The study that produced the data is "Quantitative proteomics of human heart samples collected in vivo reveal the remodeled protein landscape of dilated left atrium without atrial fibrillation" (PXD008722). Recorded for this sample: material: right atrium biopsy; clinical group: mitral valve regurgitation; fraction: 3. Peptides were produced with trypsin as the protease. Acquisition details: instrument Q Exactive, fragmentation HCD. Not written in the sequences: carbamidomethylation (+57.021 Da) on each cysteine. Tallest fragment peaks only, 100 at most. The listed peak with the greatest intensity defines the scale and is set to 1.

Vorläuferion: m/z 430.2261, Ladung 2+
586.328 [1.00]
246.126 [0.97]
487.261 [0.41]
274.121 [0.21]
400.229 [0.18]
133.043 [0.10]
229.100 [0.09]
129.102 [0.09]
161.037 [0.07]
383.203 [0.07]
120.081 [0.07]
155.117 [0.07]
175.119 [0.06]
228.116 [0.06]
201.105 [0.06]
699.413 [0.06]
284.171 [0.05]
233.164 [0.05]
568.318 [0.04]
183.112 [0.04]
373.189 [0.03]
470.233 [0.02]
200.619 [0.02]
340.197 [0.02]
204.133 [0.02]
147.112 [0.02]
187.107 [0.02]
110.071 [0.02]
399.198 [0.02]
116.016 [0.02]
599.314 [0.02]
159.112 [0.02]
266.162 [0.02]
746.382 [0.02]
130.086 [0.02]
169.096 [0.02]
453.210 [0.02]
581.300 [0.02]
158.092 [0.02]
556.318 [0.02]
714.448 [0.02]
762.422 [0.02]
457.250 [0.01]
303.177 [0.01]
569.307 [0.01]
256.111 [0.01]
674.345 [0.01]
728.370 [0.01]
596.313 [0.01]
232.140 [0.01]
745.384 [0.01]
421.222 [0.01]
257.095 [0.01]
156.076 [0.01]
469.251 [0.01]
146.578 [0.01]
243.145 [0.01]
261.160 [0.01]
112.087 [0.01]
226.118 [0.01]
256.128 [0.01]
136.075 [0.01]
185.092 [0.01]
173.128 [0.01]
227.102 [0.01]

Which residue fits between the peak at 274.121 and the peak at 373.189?
That is a gap of 99.068, so it matches valine (V) (residue mass 99.068).

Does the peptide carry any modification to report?
No modification to report.

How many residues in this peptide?
8 residues in total.

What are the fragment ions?
| m/z | ion |
|---|---|
| 112.087 | Imm-R-NH3 |
| 133.043 | a1 |
| 158.092 | y1-NH3 |
| 159.112 | VS-CO internal |
| 169.096 | PA internal |
| 175.119 | y1 |
| 185.092 | SP internal |
| 187.107 | VS internal |
| 200.619 | y4++ |
| 226.118 | PAG internal |
| 232.140 | y2 |
| 246.126 | a2 |
| 256.111 | b2-H2O |
| 256.128 | SPA internal |
| 274.121 | b2 |
| 303.177 | y3 |
| 373.189 | b3 |
| 383.203 | y4-NH3 |
| 400.229 | y4 |
| 421.222 | precursor-H2O++ |
| 469.251 | y5-H2O |
| 470.233 | y5-NH3 |
| 487.261 | y5 |
| 568.318 | y6-H2O |
| 569.307 | y6-NH3 |
| 586.328 | y6 |
| 699.413 | y7 |

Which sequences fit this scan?
#1 CIVSPAGR (almost certain, 99%)

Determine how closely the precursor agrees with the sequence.
The error is -0.6 ppm, given a calculated m/z of 430.2264.

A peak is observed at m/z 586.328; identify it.
The ion y6 gives the peak at m/z 586.328; it corresponds to the last 6 residues (VSPAGR), charge 1+.

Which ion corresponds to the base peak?
That peak, m/z 586.328, is y6: the last 6 residues (VSPAGR), charge 1+.

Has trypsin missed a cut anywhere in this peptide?
None.